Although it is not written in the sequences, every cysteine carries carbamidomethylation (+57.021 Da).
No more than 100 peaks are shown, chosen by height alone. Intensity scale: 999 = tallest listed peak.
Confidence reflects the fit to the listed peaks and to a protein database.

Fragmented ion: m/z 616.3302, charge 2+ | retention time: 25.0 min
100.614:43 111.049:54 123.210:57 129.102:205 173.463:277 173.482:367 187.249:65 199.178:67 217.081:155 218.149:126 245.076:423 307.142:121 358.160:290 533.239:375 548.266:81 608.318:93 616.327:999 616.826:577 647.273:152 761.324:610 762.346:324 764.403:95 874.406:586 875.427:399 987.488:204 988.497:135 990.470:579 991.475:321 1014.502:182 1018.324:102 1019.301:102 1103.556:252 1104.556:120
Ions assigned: 616.327 (precursor^2), 990.470 (y9), 616.826 (precursor^2 isotope), 991.475 (y9 isotope), 1103.556 (y10), 129.102 (y1-H2O), 1014.502 (b9), 218.149 (y2), 1104.556 (y10 isotope), 548.266 (y5)
Proposed sequence: KIDIDVSQDAK
Chance of being right: 0.90
Mods: none; Precursor error: +0.2 ppm; Cleavages seen: 4 of 10; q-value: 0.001; Measured neutral mass: 1230.646 Da; Stretches of unproven order: D3-V6, S7-D9, A10-K11
Probable co-eluting peptide: DELLNNPECK [z=2] - 245.076 (b2), 307.142 (y2), 358.160 (b3), 533.239 (y4), 761.324 (y6), 874.406 (y7), 987.488 (y8)

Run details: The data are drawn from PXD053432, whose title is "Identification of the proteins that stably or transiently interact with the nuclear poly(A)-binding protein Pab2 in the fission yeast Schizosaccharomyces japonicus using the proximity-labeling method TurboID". Biological source: Schizosaccharomyces japonicus. The study asks which proteins stably or transiently associate with the nuclear poly(A)-binding protein Pab2 in fission yeast Schizosaccharomyces japonicus, as part of work on Pab2's role in centromeric heterochromatin. Biotinylated proteins from a strain expressing Pab2-TurboID were compared with those from the untagged parental strain. Conditions of this sample: material: vegetative cells; genotype: Pab2-TurboID fusion; treatment: bait: Pab2-TurboID proximity labeling; extract: streptavidin enrichment of biotinylated proteins. Digestion of the proteins employed trypsin. The instrument was Orbitrap Fusion, and the fragmentation method was HCD.